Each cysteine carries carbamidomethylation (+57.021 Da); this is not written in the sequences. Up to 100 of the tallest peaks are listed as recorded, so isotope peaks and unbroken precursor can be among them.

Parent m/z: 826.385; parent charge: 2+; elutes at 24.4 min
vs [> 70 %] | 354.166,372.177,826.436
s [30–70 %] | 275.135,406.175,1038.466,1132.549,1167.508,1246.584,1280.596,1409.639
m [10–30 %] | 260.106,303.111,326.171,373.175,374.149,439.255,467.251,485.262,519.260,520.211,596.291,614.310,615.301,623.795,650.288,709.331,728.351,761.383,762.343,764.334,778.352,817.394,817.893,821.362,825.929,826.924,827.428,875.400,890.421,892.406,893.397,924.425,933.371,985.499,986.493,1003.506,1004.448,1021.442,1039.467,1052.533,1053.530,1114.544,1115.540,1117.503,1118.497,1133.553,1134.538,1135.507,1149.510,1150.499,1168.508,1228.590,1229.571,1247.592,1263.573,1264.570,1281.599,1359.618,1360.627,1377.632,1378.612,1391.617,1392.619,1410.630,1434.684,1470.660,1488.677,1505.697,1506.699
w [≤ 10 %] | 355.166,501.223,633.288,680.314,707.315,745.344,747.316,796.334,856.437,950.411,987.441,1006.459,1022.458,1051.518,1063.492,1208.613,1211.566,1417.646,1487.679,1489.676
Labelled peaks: 275.135: y3+, 406.175: y4+, 520.211: y5+, 796.334: y7+, 924.425: y8+, 1038.466: y9+, 1167.508: y10+, 1280.596: y11+, 1409.639: y12+, 372.177: b3+, 485.262: b4+, 614.310: b5+, 728.351: b6+, 856.437: b7+, 1003.506: b8+, 1132.549: b9+, 1246.584: b10+, 623.795: b10++, 1377.632: b11+, 1505.697: b13+, 1021.442: y9-NH3+, 1149.510: y10-H2O+, 1150.499: y10-NH3+, 1263.573: y11-NH3+, 1391.617: y12-H2O+, 1392.619: y12-NH3+, 354.166: b3-H2O+, 467.251: b4-H2O+, 596.291: b5-H2O+, 985.499: b8-H2O+, 1114.544: b9-H2O+, 1228.590: b10-H2O+, 1229.571: b10-NH3+, 1359.618: b11-H2O+, 1360.627: b11-NH3+, 680.314: b11-H2O++, 1417.646: b12-NH3+, 709.331: b12-NH3++, 1487.679: b13-H2O+, 1488.677: b13-NH3+, 817.394: parent-H2O++, 260.106: int. MGA, 303.111: int. NMG, 374.149: int. NMGA, 519.260: int. ENKF, 355.166: b3-H2O+ isotope, 817.893: parent-H2O++ isotope, 986.493: b8-H2O+ isotope, 1039.467: y9+ isotope, 1115.540: b9-H2O+ isotope, 1133.553: b9+ isotope, 1168.508: y10+ isotope, 1247.592: b10+ isotope, 1264.570: y11-NH3+ isotope, 1281.599: y11+ isotope, 1489.676: b13-NH3+ isotope, 1506.699: b13+ isotope
Likeliest peptide: EIELENKFENMGAQ (99%)
Cleavages seen: 11 of 13
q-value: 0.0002
Protein: Chaperonin GroEL 2 (groEL2, Q1D2S1)
Protein positions: 58-71
Protein's organism: Myxococcus xanthus
Neutral mass: 1650.755 Da
Cleavage: one end was not made by the enzyme

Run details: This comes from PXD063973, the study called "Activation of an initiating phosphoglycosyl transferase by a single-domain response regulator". Species of origin: Myxococcus xanthus DK 1622. Sample conditions: strain: DK1622 background; material: cells. The protease used was trypsin. Fragmentation was carried out by HCD, with Orbitrap Exploris 480 as the instrument.